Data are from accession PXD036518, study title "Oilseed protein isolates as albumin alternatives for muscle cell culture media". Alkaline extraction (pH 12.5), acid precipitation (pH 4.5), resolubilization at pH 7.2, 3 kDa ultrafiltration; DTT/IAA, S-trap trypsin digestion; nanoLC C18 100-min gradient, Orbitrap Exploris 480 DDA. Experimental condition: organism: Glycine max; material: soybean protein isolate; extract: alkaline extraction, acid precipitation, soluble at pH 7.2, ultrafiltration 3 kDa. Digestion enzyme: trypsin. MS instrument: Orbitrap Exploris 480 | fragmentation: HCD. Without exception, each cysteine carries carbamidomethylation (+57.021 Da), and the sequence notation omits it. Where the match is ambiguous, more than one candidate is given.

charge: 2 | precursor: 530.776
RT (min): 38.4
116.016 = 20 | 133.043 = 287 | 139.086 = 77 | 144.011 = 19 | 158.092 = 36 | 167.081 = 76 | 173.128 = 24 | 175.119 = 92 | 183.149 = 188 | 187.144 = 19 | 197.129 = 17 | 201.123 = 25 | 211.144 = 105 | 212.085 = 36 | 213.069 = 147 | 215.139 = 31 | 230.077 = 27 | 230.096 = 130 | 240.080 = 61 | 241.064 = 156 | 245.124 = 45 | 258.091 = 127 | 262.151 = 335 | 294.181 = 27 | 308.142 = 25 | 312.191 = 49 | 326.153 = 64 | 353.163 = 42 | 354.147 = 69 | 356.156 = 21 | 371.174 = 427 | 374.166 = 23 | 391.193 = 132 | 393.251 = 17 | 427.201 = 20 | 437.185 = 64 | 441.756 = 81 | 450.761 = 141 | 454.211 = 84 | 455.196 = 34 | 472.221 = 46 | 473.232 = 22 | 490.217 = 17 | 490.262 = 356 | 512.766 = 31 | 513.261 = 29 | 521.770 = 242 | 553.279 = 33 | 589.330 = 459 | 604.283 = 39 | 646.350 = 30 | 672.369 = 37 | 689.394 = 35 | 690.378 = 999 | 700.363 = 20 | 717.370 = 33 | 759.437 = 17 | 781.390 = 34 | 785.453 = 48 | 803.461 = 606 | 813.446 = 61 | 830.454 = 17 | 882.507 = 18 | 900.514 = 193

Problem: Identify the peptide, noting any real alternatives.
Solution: CPLTVVQ[Deamidated]SR (99%)

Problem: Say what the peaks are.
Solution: y1 = 175.119, y2 = 262.151, y3 = 391.193, y4 = 490.262, y5 = 589.330, y6 = 690.378, y7 = 803.461, y8 = 900.514, y8++ = 450.761, b2 = 258.091, b3 = 371.174, b4 = 472.221, y1-NH3 = 158.092, y2-NH3 = 245.124, y3-NH3 = 374.166, y4-NH3 = 473.232, y6-H2O = 672.369, y7-H2O = 785.453, y8-H2O = 882.507, y8-H2O++ = 441.756, b2-H2O = 240.080, b3-H2O = 353.163, b4-H2O = 454.211, b5-H2O = 553.279, b7-H2O = 781.390, a1 = 133.043, a2 = 230.096, p-H2O++ = 521.770, int. TV-CO = 173.128, int. PL-CO = 183.149, int. LT-CO = 187.144, int. LT-H2O = 197.129, int. TV = 201.123, int. PL = 211.144, int. LT = 215.139, int. PLT-H2O = 294.181, int. PLT = 312.191